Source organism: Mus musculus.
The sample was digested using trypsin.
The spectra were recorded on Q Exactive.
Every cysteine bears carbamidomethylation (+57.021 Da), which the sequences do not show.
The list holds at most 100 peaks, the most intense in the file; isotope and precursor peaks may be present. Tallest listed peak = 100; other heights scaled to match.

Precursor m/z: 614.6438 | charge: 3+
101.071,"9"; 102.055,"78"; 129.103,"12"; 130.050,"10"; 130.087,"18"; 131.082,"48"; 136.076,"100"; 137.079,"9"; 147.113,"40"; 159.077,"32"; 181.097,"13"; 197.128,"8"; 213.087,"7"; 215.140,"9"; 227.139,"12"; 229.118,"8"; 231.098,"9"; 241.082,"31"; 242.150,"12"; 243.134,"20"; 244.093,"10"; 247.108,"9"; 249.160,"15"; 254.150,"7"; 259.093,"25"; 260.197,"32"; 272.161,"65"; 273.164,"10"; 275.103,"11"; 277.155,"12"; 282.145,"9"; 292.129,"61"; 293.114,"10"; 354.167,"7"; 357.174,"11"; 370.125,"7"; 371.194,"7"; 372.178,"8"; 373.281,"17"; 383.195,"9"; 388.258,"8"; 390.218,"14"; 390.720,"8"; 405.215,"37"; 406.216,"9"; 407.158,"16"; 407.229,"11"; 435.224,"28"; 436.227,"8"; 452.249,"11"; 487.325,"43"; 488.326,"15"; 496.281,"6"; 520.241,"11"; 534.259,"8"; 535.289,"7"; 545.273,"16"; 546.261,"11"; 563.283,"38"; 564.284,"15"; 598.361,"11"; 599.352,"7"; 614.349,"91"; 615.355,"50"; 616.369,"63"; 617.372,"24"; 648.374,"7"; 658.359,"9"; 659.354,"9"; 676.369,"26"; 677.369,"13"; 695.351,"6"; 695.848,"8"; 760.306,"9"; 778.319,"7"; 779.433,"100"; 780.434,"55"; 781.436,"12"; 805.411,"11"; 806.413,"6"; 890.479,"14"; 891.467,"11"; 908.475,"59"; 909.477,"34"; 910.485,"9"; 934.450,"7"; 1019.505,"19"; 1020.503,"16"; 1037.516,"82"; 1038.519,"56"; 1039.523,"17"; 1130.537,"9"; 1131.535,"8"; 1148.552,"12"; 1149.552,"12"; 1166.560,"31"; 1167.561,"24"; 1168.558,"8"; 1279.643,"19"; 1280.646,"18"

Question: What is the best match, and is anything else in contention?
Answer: {"SAIYQLEEEYENLLK": "99%"}

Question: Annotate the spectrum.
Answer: 101.07 = immonium Q, 102.06 = immonium E, 129.10 = y1-H2O, 130.09 = y1-NH3, 131.08 = a2, 136.08 = immonium Y, 137.08 = immonium Y M+1, 147.11 = y1, 159.08 = b2, 215.14 = LE-CO internal, 231.10 = EE-CO internal, 241.08 = EE-H2O internal, 242.15 = QL internal, 243.13 = LE internal, 244.09 = EN internal, 249.16 = IY-CO internal, 254.15 = b3-H2O, 259.09 = EE internal, 260.20 = y2, 272.16 = b3, 273.16 = b3 M+1, 275.10 = EY-H2O internal, 277.16 = IY internal, 292.13 = YQ internal, 293.11 = EY internal, 354.17 = LEE-H2O internal, 371.19 = QLE internal, 372.18 = LEE internal, 373.28 = y3, 390.22 = y6++, 390.72 = y6++ M+1, 405.22 = IYQ internal, 406.22 = IYQ internal M+1, 407.16 = YEN internal, 407.23 = a4, 435.22 = b4, 436.23 = b4 M+1, 487.33 = y4, 488.33 = y4 M+1, 520.24 = YENL internal, 534.26 = YQLE internal, 535.29 = a5, 545.27 = b5-H2O, 546.26 = b5-NH3, 563.28 = b5, 564.28 = b5 M+1, 598.36 = y5-H2O, 616.37 = y5, 617.37 = y5 M+1, 648.37 = a6, 658.36 = b6-H2O, 676.37 = b6, 677.37 = b6 M+1, 695.35 = y11-H2O++, 695.85 = y11-NH3++, 779.43 = y6, 780.43 = y6 M+1, 781.44 = y6 M+2, 805.41 = b7, 806.41 = b7 M+1, 908.48 = y7, 909.48 = y7 M+1, 910.49 = y7 M+2, 934.45 = b8, 1019.51 = y8-H2O, 1020.50 = y8-H2O M+1, 1037.52 = y8, 1038.52 = y8 M+1, 1039.52 = y8 M+2, 1148.55 = y9-H2O, 1149.55 = y9-H2O M+1, 1166.56 = y9, 1167.56 = y9 M+1, 1168.56 = y9 M+2, 1279.64 = y10, 1280.65 = y10 M+1

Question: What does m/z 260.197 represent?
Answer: Identity of m/z 260.197: y2 - the last 2 residues (LK), charge 1+.